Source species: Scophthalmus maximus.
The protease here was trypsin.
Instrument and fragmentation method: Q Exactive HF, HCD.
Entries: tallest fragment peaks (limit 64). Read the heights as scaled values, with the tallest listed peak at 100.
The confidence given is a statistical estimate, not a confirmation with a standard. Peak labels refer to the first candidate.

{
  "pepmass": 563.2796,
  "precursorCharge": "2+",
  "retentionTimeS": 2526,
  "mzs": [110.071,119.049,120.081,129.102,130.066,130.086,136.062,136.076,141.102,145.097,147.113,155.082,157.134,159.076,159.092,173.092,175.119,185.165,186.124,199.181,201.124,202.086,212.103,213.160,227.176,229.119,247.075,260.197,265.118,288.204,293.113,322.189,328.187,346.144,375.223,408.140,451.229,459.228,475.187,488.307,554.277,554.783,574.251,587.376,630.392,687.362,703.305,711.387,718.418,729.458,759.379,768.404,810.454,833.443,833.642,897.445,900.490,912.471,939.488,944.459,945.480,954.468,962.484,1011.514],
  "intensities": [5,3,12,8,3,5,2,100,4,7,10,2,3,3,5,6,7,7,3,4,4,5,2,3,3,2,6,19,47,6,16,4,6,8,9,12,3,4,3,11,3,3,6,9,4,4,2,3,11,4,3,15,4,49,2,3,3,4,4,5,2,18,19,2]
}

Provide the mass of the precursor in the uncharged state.
M = (m/z − 1.00728) × 2 = 1124.545 Da.

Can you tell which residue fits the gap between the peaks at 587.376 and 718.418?
Taking the difference yields 131.042, in agreement with methionine (M), residue mass 131.040.

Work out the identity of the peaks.
y(1)-18 129.102, y(1)-17 130.086, immonium Y 136.076, y(1) 147.113, internal-VL-28 185.165, internal-LD-28 201.124, internal-VL 213.160, internal-LD 229.119, internal-DM 247.075, y(2) 260.197, a(2) 265.118, b(2) 293.113, internal-VLD 328.187, internal-DMV 346.144, y(3) 375.223, b(3) 408.140, internal-DMVL 459.228, internal-EDMV 475.187, y(4) 488.307, precursor-18(2+) 554.277, precursor-18(2+) M+1 554.783, y(5) 587.376, y(6) 718.418, y(7) 833.443, y(8) 962.484

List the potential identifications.
* YEDMVLDLK 0.99

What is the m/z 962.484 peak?
The peak at m/z 962.484 is the ion y(8), which here means the last 8 residues (EDMVLDLK), charge 1+.